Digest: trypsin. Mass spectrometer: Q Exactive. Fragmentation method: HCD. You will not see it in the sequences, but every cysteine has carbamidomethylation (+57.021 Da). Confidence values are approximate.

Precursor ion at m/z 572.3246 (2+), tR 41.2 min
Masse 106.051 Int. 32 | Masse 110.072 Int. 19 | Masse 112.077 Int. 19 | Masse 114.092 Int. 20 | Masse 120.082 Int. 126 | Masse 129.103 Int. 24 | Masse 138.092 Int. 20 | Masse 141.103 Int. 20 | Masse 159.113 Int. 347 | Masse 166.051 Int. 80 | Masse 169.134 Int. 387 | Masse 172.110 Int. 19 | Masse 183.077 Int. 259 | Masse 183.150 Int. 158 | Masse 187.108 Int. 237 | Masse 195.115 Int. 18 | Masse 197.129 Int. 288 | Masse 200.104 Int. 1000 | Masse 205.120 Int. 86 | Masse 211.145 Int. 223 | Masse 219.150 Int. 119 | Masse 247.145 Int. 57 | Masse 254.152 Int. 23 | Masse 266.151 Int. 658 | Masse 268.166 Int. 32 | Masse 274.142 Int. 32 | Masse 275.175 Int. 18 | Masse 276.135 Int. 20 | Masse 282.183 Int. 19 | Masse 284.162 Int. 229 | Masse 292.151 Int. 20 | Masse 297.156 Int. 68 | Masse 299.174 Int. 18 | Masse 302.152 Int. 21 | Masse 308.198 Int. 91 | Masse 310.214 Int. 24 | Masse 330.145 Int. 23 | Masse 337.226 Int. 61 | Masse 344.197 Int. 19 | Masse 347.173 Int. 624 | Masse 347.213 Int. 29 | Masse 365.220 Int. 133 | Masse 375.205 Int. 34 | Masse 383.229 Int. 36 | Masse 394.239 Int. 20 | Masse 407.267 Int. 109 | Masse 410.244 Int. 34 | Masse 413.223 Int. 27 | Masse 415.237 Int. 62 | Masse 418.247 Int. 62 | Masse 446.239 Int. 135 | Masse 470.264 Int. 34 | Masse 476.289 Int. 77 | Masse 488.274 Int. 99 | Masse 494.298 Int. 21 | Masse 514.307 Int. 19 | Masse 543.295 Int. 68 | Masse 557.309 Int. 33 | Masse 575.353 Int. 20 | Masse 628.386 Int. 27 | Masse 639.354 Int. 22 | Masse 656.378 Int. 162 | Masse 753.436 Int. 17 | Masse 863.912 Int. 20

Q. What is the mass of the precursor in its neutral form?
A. 1142.635 Da, the result of (m/z minus 1.00728) times 2.

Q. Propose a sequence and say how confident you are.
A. AQFVPLPVSVS
Assignment confidence: 99%

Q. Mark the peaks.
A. y1 106.051 | imm(F) 120.082 | int. VP-CO 169.134 | a2 172.110 | b2-NH3 183.077 | int. PL-CO 183.150 | y2-H2O 187.108 | int. VP 197.129 | b2 200.104 | y2 205.120 | int. PL 211.145 | int. FV-CO 219.150 | int. FV 247.145 | int. PVS-H2O 266.151 | y3-H2O 274.142 | int. QF 276.135 | int. PVS 284.162 | y3 292.151 | int. PLP 308.198 | int. VPL 310.214 | b3-NH3 330.145 | int. FVP 344.197 | b3 347.173 | int. QFV 375.205 | int. PVSV 383.229 | int. VPLP 407.267 | a4 418.247 | b4 446.239 | y5-H2O 470.264 | y5 488.274 | int. PLPVS 494.298 | b5 543.295 | a6 628.386 | b6-NH3 639.354 | b6 656.378 | b7 753.436

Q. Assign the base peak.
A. The ion b2 accounts for m/z 200.104: the first 2 residues (AQ), charge 1+.

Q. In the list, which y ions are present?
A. y1, y2, y3 and y5.

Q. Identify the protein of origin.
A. Alpha-2-HS-glycoprotein (AHSG, P12763, Bos taurus), residues 188 to 198.

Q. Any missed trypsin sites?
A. None were missed.